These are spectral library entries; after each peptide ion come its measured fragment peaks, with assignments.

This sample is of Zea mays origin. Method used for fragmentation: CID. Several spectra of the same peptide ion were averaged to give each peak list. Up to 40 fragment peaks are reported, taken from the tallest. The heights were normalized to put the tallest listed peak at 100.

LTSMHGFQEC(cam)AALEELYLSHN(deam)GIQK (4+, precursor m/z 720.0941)
445.2699:30 [y4]
516.2249:35 [b9^2]
531.2696:24
550.7390:37
560.2958:32 [y5]
584.3434:29
586.2591:28
587.3092:25 [y10^2]
616.2974:25 [y16^3]
631.7627:29 [b11^2]
651.8289:60 [y11^2]
667.2770:25 [b12^2]
679.6593:25
685.0040:97
697.3507:49 [y6]
707.3413:24 [y12-18^2]
716.3494:73 [y12^2]
746.3632:25 [a7]
772.8889:100 [y13^2]
774.3591:75 [b7]
774.8702:70
784.3866:79 [y7]
789.3262:23
808.4083:87 [y14^2]
809.8943:100
843.9314:57 [y15^2]
846.4703:26
866.4347:31
866.9321:56
888.4008:30 [y23^3]
897.4647:55 [y8]
902.4081:50 [b8]
918.3644:33
922.0817:37 [y24^3]
923.9425:26 [y16^2]
924.4411:39 [y16^2 isotope]
947.9584:42
988.4658:29 [y17^2]
1031.4449:51 [b9]
1060.5287:45 [y9]
Est. probability: 0.98

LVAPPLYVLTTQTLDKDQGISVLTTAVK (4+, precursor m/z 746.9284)
308.1910:11 [int. PPL]
471.2492:17 [int. PPLY]
519.3050:26 [y5]
570.3187:20 [int. PPLYV]
591.3778:18 [b6]
632.3874:53 [y6]
642.3585:13
683.4044:19 [int. PPLYVL]
731.4566:28 [y7]
737.8988:17 [y14^2]
754.4384:69 [b7]
784.4483:15
794.4382:18 [y15^2]
794.9408:20 [y15^2 isotope]
818.4851:100 [y8]
844.9642:33 [y16^2]
853.5069:39 [b8]
855.4873:18
885.9525:14
895.4913:17
900.4835:18 [y17-17^2]
901.1592:31 [y25^3]
908.9939:20 [y17^2]
931.5699:8 [y9]
959.5139:29 [y18^2]
988.5903:16 [y10]
989.5949:16 [y10 isotope]
1010.0379:28 [y19^2]
1013.5561:19
1066.5781:16 [y20^2]
1116.6245:11
Est. probability: 0.99

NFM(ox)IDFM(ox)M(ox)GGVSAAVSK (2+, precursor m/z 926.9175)
234.1412:12 [y2]
333.2055:10 [y3]
345.1354:8
404.2429:8 [y4]
409.1456:15 [b3]
464.2066:10
474.1899:7
492.1996:49
522.2302:12 [b4]
562.3112:21 [y6]
630.2832:7
637.2552:14 [b5]
675.3011:8
683.8131:71
717.3130:39
718.4013:7 [y8]
748.3401:11
764.3508:6 [y15-64^2]
775.4194:11 [y9]
796.3473:12 [y15^2]
812.3655:7
816.3600:21
823.3142:8
869.8762:6 [y16^2]
894.9018:15 [p-64^2]
917.8976:9 [p-18^2]
918.8918:9
920.4057:16
920.9193:51
922.4582:7 [y10]
928.8981:20
929.4116:100
929.9259:81
931.3695:18 [b7]
1069.4836:9 [y11]
1141.5146:43
1217.5438:5
1291.5049:8 [b11]
1331.5845:17 [y13]
1366.6244:47
Est. probability: 0.99